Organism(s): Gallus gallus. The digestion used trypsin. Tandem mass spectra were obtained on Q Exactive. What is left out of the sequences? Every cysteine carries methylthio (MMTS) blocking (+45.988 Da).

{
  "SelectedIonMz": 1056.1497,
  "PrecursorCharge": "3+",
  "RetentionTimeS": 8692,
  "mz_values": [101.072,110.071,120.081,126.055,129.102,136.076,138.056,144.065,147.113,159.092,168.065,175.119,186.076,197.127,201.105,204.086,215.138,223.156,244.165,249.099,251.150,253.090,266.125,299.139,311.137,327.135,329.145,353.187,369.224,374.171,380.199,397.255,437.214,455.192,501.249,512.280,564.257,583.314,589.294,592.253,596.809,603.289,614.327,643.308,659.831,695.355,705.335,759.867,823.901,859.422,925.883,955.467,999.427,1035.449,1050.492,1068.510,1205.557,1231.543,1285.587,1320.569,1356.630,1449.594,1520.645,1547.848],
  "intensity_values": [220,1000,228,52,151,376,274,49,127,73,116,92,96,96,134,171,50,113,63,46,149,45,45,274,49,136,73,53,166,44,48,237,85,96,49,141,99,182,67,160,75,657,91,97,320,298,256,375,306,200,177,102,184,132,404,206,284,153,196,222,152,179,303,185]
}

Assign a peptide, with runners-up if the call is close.
YYQHLYSIHLAEQAEDCTMQLADHIK - near certain

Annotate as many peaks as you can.
147.113 = y1, 397.255 = y3, 512.280 = y4, 583.314 = y5, 1320.569 = y11, 1520.645 = y13, 1231.543 = y21++, 1356.630 = y23++, 327.135 = b2, 455.192 = b3, 592.253 = b4, 705.335 = b5, 1068.510 = b8, 1205.557 = b9, 603.289 = b9++, 659.831 = b10++, 695.355 = b11++, 759.867 = b12++, 823.901 = b13++, 859.422 = b14++, 129.102 = y1-H2O, 299.139 = a2, 564.257 = a4, 223.156 = int HL-CO, 251.150 = int HL, 266.125 = int QH, 329.145 = int AEQ, 437.214 = int LADH, 101.072 = imm Q, 110.071 = imm H, 136.076 = imm Y

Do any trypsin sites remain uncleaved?
There are none.